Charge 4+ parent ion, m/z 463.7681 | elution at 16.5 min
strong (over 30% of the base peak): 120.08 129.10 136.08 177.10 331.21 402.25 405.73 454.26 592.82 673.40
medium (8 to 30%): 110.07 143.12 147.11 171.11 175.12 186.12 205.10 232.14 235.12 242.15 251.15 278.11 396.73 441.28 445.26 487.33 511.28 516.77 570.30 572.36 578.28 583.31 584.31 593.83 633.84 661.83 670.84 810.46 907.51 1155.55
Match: KAGLAPQMRPDTVAVAVK, 90%
Molecular formula: C81H142N24O23S | Precursor mass error: +1.8 ppm | Intensity explained: 14% | Backbone bonds with an ion: 6 of 17 | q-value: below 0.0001 | Protein's organism: Acididesulfobacillus acetoxydans | Neutral mass: 1851.043 Da
Peak assignments:
mz,ion
129.10,y1-H2O
583.31,b11 2+
633.84,b12 2+
487.33,y5
593.83,y11 2+
441.28,b5
147.11,y1

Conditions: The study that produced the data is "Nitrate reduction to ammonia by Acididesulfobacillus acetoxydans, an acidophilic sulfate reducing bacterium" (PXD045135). Derived from Acididesulfobacillus acetoxydans. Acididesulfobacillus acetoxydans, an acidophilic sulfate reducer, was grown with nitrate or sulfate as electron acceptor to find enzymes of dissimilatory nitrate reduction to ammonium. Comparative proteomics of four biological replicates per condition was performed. Proteins were subjected to digestion with trypsin. Precursors were fragmented using HCD; instrument: Orbitrap Exploris 480.